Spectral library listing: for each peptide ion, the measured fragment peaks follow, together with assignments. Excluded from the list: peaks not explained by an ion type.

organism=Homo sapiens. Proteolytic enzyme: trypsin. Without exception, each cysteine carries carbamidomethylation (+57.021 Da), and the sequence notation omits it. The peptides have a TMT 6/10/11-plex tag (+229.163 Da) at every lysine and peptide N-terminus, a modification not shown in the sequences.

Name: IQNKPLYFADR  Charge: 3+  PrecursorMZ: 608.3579
120.0808(28)(immonium F) 136.0757(23)(immonium Y) 158.0921(6)(y1-NH3) 175.1189(52)(y1) 230.1699(100)(tag ion) 273.1197(5)(y2-NH3) 315.2588(15)(a1) 343.2546(6)(b1)
471.3105(12)(b2) 471.8110(22)(b4++) 576.8784(6)(b6++) 585.3549(5)(b3) 658.4107(6)(b7++) 824.9745(20)(b10++) 825.4765(24)(b10++ iso1) 881.4536(6)(y7)
P(correct): 99%